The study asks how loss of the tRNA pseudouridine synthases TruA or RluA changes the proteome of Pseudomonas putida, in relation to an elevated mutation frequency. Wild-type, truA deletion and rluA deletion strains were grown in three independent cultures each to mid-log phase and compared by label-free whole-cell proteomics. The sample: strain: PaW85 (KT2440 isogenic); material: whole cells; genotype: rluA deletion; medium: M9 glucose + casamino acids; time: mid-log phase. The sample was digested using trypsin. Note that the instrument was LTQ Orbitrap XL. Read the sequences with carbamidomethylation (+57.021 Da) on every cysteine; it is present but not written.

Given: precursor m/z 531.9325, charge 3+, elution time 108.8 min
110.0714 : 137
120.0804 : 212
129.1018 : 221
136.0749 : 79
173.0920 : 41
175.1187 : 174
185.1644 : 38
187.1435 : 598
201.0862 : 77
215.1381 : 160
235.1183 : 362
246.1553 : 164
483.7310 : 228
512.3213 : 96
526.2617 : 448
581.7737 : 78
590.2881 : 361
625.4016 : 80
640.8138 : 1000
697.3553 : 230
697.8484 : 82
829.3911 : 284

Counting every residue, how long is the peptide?
Peptide length = 13 residues.

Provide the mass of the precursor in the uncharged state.
Result 1592.776 Da; calc: (m/z − 1.00728) × 3.

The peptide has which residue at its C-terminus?
R (arginine).

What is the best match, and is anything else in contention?
EAITQYVEREEAR - 0.99

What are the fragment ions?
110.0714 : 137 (?)
120.0804 : 212 (?)
129.1018 : 221 (?)
136.0749 : 79 (immonium Y)
173.0920 : 41 (a(2))
175.1187 : 174 (y(1))
185.1644 : 38 (?)
187.1435 : 598 (IT-CO internal)
201.0862 : 77 (b(2))
215.1381 : 160 (IT internal)
235.1183 : 362 (?)
246.1553 : 164 (y(2))
483.7310 : 228 (?)
512.3213 : 96 (?)
526.2617 : 448 (y(8)^2+)
581.7737 : 78 (y(9)-NH3^2+)
590.2881 : 361 (y(9)^2+)
625.4016 : 80 (?)
640.8138 : 1000 (y(10)^2+)
697.3553 : 230 (y(11)^2+)
697.8484 : 82 (?)
829.3911 : 284 (?)

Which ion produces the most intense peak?
The signal at m/z 640.8138 corresponds to y(10)^2+, namely the last 10 residues (TQYVEREEAR), charge 2+.

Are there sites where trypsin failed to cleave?
1 altogether: after R9.

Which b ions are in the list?
b2.

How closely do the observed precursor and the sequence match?
Using the theoretical m/z of 531.9338, one obtains an error of -2.4 ppm.